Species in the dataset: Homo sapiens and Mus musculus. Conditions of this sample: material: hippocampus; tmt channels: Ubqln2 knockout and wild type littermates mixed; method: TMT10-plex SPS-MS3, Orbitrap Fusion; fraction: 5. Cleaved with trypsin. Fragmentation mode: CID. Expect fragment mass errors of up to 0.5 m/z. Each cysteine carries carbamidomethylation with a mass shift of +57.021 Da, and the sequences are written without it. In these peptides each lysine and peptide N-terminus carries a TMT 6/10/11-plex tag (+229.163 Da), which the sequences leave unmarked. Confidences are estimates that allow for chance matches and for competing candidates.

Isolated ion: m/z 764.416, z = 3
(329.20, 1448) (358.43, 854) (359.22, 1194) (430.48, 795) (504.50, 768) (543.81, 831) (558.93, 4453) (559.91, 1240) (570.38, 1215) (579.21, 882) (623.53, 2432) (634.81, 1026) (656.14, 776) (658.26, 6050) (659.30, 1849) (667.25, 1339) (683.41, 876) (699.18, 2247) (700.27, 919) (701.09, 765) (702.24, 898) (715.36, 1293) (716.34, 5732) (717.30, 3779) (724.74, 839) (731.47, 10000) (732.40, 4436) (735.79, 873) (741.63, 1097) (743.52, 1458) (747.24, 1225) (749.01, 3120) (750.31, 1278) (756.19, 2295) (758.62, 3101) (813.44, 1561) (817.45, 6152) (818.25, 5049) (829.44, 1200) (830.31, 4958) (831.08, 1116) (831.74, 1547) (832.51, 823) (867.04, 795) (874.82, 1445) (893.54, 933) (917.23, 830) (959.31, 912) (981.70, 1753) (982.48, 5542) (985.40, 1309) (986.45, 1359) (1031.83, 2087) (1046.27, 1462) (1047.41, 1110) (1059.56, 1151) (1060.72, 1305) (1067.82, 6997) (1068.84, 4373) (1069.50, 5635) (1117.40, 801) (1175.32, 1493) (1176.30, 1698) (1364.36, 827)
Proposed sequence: VTLDGDSEEMGVIPSKR (confident, 99%)
Molecular formula: C92[13C]8H169N23[15N]2O33S | Explained intensity: 45% | Backbone bonds with an ion: 11 of 16 | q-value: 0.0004 | Order not fixed by the main ion series: T2-L3, G11-V12, P14-R17
Interpreted peaks:
m/z 716.34: y4
m/z 829.44: y5
m/z 985.40: y7
m/z 558.93: y8^2
m/z 623.53: y9^2
m/z 731.47: y11^2
m/z 817.45: y13^2
m/z 874.82: y14^2
m/z 982.48: y16^2
m/z 329.20: b1
m/z 658.26: b4
m/z 715.36: b5
m/z 830.31: b6
m/z 917.23: b7
m/z 1046.27: b8
m/z 1175.32: b9
m/z 579.21: b9-H2O^2
m/z 758.62: precursor-H2O^3
m/z 659.30: b4 13C
m/z 1047.41: b8 13C